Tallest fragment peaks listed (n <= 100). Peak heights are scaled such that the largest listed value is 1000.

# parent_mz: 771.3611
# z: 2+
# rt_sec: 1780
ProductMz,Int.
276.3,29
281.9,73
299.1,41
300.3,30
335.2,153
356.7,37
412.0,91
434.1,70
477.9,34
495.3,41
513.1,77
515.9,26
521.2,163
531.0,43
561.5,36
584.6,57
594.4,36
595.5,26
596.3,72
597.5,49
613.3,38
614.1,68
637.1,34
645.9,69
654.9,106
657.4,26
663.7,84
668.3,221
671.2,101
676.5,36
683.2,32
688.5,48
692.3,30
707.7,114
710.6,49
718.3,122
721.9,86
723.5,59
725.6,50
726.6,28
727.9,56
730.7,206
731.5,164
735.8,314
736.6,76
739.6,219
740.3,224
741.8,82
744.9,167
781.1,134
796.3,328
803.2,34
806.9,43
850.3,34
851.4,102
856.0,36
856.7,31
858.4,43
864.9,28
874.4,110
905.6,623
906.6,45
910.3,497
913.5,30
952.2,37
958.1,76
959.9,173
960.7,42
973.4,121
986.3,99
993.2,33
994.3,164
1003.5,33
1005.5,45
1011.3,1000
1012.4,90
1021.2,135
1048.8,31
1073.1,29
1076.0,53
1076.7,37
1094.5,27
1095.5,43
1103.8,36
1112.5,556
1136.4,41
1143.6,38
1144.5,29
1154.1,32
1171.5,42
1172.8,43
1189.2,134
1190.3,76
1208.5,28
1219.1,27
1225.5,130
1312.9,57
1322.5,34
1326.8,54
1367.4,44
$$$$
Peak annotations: 299.1 b3-H2O; 335.2 y2; 412.0 b4-H2O; 434.1 y3; 521.2 y4; 654.9 y11-H2O²⁺; 663.7 y11²⁺; 668.3 y5; 692.3 y12²⁺; 718.3 a7; 796.3 y6; 874.4 b8; 910.3 y7; 994.3 y8-NH3; 1003.5 b9-H2O; 1011.3 y8; 1012.4 y8+i; 1094.5 y9-H2O; 1112.5 y9; 1208.5 y10-NH3; 1225.5 y10
Ranking:
- (cam)-TGTLTTNQM(ox)SVC(cam)R (favoured)
Precursor neutral mass: 1540.708 Da

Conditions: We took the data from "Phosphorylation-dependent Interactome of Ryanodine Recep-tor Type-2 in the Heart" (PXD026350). The origin of the sample is Mus musculus. Conditions of this sample: material: heart ventricle lysate. Peptides were generated by digestion with trypsin. The mass spectrometer used was LTQ Orbitrap Discovery, with CID as the fragmentation method. Fragment tolerance: 0.5 m/z.